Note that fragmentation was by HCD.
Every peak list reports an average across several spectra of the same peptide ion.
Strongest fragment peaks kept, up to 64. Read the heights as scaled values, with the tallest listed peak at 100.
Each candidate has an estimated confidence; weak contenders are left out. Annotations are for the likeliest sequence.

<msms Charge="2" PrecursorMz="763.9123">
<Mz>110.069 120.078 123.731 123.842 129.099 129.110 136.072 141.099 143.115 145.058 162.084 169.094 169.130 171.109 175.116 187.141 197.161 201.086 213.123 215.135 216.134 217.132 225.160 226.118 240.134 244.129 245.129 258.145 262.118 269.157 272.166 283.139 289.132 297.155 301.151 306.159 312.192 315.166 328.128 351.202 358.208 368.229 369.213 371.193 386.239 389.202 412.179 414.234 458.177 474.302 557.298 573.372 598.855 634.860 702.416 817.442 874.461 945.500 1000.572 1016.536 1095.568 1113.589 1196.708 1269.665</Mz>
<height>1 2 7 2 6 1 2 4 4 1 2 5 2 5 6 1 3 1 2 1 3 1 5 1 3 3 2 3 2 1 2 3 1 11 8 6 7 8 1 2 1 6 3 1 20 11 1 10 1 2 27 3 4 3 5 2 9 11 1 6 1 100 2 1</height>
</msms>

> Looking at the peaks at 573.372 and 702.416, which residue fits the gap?
They sit 129.044 apart, and that matches glutamate (E) (residue mass 129.043).

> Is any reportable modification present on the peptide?
None to report.

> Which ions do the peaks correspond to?
* 474.30 = y4+
* 573.37 = y5+
* 702.42 = y6+
* 817.44 = y7+
* 874.46 = y8+
* 945.50 = y9+
* 1016.54 = y10+
* 1113.59 = y11+
* 557.30 = y11++
* 258.15 = b3+
* 315.17 = b4+
* 414.23 = b5+
* 240.13 = b3-H2O+
* 297.16 = b4-H2O+
* 386.24 = a5+
* 141.10 = internal-PA-CO
* 145.06 = internal-SG
* 169.09 = internal-PA
* 226.12 = internal-SGV-H2O
* 244.13 = internal-SGV
* 412.18 = internal-PAAGD
* 129.11 = imm. R

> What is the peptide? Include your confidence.
GLSGVPAAGDEVTVVR, firm, 99%

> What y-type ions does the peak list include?
y4, y5, y6, y7, y8, y9, y10 and y11.

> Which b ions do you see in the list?
b3, b4 and b5.

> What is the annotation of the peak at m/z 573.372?
The peak at m/z 573.372 is assigned to y5+, which represents the last 5 residues (VTVVR), charge 1+.